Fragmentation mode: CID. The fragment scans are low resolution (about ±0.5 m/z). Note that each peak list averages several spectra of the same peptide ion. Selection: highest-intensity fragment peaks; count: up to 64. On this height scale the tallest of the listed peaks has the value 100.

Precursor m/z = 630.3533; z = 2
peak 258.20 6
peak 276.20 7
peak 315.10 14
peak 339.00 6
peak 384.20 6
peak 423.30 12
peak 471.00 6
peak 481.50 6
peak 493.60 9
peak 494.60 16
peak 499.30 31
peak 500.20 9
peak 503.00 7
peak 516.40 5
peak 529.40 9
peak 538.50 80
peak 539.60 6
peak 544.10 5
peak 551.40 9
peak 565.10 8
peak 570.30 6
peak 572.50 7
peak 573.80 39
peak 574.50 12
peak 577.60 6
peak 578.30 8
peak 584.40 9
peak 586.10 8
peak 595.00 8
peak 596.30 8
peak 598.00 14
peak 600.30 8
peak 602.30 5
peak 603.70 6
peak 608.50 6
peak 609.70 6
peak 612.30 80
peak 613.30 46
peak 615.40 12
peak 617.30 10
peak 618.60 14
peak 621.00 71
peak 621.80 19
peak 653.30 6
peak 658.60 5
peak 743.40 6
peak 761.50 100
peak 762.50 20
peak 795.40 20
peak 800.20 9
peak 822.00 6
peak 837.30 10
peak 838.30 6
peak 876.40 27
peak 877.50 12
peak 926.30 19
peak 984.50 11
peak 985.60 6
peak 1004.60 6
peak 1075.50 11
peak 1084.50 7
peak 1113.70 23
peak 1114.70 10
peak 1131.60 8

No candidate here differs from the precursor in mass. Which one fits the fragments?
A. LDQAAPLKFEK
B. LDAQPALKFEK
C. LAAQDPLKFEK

The answer is LAAQDPLKFEK, option C. Tally of matched b and y ions: 11 for A, 9 for B and 16 for C.

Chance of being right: 99%
Assignments: 258.20 is y2-H2O, 276.20 is y2, 384.20 is b4, 423.30 is y3, 499.30 is b5, 500.20 is b5 isotope, 503.00 is y8^2+, 538.50 is y9^2+, 551.40 is y4, 573.80 is y10^2+, 578.30 is b6-H2O, 596.30 is b6, 621.00 is parent-H2O^2+, 743.40 is y6-H2O, 761.50 is y6, 762.50 is y6 isotope, 837.30 is b8, 838.30 is b8 isotope, 876.40 is y7, 877.50 is y7 isotope, 984.50 is b9, 985.60 is b9 isotope, 1004.60 is y8, 1075.50 is y9, 1113.70 is b10, 1114.70 is b10 isotope